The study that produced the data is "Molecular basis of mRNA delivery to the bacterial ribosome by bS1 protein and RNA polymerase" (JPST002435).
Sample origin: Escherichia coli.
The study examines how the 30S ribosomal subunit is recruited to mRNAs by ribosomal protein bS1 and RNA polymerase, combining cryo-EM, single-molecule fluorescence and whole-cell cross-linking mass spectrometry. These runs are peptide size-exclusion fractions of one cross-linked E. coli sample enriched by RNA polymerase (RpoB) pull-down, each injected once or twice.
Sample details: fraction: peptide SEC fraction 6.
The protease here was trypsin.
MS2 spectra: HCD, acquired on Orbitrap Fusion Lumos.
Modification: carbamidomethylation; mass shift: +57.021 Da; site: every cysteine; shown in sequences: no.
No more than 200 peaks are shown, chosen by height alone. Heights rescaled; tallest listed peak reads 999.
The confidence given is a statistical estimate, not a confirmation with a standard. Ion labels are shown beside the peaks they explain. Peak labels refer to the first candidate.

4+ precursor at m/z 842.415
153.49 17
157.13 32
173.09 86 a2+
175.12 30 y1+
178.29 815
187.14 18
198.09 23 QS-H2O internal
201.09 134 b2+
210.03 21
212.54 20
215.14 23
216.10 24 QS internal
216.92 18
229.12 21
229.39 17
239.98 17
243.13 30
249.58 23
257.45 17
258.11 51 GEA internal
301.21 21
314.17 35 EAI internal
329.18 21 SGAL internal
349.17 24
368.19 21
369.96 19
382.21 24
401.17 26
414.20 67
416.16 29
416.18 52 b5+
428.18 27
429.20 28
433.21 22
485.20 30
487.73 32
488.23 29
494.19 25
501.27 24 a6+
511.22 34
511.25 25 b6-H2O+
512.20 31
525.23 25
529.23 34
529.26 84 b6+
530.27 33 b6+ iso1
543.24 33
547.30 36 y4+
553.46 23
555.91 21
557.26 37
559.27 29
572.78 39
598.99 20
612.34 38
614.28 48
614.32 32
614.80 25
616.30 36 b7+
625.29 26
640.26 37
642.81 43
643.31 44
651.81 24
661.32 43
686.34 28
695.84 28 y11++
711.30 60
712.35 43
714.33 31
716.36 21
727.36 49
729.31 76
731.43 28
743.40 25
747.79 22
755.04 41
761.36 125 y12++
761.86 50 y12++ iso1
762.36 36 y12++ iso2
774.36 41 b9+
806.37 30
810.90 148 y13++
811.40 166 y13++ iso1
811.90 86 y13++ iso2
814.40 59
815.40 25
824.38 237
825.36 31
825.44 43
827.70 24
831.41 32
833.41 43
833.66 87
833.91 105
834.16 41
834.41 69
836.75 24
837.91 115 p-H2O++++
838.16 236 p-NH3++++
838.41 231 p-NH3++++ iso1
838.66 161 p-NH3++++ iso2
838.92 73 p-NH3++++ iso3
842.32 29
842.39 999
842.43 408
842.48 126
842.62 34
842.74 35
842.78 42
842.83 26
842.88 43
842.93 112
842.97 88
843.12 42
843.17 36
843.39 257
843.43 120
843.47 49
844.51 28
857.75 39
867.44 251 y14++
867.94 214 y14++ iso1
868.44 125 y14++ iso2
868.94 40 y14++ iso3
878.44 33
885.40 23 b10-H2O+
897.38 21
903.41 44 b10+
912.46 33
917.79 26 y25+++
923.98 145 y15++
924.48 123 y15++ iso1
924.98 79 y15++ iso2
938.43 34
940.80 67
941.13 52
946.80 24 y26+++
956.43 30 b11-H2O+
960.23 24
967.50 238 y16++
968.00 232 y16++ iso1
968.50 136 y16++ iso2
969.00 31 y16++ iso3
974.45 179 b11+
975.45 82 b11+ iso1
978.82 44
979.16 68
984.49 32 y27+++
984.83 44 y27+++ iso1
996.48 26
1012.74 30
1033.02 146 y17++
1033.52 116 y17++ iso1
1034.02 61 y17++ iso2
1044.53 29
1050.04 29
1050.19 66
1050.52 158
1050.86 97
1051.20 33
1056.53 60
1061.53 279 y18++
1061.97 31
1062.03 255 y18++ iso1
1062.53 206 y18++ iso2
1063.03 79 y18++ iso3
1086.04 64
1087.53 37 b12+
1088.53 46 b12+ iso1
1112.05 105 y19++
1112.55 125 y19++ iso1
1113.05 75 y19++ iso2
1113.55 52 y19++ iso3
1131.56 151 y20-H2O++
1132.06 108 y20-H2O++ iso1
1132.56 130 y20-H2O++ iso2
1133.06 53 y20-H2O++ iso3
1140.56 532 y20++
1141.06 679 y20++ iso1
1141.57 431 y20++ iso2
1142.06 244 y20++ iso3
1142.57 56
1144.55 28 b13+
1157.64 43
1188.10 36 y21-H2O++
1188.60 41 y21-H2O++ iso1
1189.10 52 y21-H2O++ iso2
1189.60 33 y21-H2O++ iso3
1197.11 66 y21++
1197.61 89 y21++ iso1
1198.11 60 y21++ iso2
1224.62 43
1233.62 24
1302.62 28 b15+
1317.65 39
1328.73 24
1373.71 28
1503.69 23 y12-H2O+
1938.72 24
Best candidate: AESGALSTGEAIGTGMSILVMVVQSWEDESRR
Posterior probability: 0.99
Modifications: none | Molecular formula: C141H232N40O51S2 | Theoretical neutral mass: 3365.6232 Da | Explained intensity: 54% | Organism: Escherichia coli | Order not shown by the fragments: A1-E2, S3-A5, T8-G9, V22-D28, E29-R31